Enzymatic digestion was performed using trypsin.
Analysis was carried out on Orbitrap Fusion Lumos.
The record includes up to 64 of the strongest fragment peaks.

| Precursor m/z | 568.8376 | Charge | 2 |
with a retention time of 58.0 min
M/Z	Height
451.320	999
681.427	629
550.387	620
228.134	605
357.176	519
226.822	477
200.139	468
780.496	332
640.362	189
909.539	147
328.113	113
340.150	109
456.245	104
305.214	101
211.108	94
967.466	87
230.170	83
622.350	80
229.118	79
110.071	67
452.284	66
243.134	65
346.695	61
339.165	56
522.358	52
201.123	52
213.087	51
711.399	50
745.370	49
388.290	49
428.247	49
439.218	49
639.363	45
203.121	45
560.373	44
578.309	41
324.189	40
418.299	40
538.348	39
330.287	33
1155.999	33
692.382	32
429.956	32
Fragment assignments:
  451.320 y1+
  550.387 y2+
  681.427 y3+
  780.496 y4+
  909.539 y5+
  228.134 b2+
  357.176 b3+
  456.245 b4+
  211.108 b2-NH3+
  339.165 b3-H2O+
  340.150 b3-NH3+
  439.218 b4-NH3+
  200.139 a2+
  428.247 a4+
  201.123 internal-EV-CO
  229.118 internal-EV
  243.134 internal-LE
  305.214 whole tag
Hits:
- NLEVMVK[+304.2071] [99%]
Elemental formula: C44[13C]7H90N10[15N]2O14S | Mass error: +0.9 ppm | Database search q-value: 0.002 | Measured neutral mass: 1135.661 Da | Stretches of unproven order: N1-L2